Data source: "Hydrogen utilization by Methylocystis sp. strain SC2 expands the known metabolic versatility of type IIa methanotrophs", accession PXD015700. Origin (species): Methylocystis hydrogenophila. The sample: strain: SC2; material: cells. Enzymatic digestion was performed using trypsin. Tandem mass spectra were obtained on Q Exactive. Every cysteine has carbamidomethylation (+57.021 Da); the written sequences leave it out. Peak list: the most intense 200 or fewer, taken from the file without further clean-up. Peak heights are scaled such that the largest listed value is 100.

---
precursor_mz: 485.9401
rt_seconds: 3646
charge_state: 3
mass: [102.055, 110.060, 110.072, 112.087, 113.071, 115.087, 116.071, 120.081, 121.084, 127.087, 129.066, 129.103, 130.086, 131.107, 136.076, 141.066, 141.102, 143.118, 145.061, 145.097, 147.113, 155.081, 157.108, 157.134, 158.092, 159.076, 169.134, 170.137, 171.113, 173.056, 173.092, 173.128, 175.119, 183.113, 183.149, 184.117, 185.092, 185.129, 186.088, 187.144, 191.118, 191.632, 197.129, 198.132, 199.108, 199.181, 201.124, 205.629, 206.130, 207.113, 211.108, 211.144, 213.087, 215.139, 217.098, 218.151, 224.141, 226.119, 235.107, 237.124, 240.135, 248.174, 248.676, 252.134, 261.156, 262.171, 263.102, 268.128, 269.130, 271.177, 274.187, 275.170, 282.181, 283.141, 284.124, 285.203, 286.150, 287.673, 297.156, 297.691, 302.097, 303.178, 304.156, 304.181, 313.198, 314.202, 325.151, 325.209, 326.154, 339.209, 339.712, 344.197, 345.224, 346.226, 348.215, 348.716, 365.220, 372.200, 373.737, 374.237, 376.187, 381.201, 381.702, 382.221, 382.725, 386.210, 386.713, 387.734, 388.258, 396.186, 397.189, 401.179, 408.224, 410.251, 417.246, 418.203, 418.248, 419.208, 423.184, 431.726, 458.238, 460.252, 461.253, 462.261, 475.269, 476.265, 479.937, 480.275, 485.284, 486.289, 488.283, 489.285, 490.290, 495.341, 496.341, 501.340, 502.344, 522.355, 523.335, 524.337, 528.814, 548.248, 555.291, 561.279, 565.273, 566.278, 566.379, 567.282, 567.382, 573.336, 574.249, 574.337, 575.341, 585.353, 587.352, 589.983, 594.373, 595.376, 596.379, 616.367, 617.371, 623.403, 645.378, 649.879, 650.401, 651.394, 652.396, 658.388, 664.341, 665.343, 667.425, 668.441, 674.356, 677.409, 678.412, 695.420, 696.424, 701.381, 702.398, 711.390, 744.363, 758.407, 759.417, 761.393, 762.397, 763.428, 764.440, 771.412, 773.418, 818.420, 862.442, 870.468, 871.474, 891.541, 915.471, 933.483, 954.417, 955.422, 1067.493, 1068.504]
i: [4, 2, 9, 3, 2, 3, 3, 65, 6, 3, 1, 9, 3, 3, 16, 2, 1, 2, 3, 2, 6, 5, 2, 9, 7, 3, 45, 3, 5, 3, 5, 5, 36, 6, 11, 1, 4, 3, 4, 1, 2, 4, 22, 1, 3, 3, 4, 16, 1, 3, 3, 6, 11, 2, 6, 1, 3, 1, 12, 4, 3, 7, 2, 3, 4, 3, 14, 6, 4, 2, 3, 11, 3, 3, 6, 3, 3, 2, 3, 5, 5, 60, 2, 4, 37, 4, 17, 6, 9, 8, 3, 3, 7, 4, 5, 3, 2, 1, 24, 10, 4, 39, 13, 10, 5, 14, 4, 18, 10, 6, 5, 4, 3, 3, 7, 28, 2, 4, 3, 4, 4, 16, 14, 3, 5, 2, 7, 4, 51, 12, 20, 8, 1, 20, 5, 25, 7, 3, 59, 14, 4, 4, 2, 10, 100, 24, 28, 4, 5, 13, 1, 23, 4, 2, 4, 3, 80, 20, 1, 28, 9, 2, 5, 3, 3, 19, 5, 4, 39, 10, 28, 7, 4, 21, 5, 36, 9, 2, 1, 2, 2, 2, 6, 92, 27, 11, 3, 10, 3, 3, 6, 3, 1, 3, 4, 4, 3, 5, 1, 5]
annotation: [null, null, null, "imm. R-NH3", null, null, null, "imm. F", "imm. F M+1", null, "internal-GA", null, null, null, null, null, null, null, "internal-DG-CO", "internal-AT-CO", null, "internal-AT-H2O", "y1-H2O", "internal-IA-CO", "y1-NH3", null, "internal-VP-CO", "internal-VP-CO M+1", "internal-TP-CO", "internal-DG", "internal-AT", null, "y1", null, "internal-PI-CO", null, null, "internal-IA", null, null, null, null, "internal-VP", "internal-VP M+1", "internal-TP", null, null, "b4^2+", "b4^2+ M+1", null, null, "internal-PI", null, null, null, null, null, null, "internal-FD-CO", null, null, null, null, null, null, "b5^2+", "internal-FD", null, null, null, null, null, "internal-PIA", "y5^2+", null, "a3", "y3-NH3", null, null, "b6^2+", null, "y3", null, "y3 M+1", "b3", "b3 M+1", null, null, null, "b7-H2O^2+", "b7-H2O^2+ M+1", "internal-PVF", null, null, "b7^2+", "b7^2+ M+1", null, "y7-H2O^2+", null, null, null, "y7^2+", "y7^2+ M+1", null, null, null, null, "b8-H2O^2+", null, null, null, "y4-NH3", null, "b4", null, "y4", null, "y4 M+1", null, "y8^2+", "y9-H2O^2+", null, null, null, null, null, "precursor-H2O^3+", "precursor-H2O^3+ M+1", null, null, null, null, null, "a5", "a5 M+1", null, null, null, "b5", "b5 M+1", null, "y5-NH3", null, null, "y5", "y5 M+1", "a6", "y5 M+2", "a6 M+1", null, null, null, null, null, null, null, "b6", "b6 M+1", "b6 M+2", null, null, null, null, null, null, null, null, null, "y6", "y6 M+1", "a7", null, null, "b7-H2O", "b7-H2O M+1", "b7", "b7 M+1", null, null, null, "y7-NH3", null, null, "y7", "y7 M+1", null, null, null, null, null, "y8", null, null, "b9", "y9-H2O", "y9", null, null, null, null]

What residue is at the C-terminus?
That is arginine (R).

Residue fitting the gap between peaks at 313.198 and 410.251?
A residue mass of 97.053, that of proline (P), matches the observed gap of 97.053.

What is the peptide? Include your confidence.
RGVPIATPVFDGAR - almost certain, 99%